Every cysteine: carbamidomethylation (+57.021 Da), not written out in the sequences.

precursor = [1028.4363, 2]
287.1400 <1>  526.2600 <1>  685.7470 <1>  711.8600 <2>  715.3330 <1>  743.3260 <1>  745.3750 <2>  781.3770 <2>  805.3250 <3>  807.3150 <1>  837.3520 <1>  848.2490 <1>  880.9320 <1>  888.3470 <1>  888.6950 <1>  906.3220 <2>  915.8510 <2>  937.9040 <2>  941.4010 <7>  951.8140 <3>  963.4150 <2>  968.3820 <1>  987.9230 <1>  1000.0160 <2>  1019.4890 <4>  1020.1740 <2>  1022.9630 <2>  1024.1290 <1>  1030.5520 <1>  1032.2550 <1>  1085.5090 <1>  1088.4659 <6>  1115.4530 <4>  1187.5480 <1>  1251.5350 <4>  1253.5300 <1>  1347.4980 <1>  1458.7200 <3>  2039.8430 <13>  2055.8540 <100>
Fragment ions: 526.2600 = y4 | 941.4010 = y9 | 1088.4659 = y10 +F | 1251.5350 = y11 +Y | 805.3250 = b6 | 968.3820 = b7 +Y | 1115.4530 = b8 +F | 2055.8540 = precursor
Potential peptides:
  LDWM(ox)NEYFGGN(deam)GETSYR (50%)
  LDW(ox)MNEYFGGN(deam)GETSYR (15%)
Precursor neutral mass: 2054.858 Da

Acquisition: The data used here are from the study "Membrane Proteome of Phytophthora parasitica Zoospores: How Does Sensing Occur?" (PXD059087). Material from Phytophthora nicotianae was analysed. Recorded for this sample: material: zoospore flagella membrane fraction; time: zoospore stage; medium: V8 liquid medium, then 2% water agar for 7 days, zoospores released in water; extract: membrane-enriched (Mem-PER), SDS-PAGE gel band in-gel tryptic digest. Proteolysis was carried out with trypsin. The spectra were recorded on timsTOF Pro.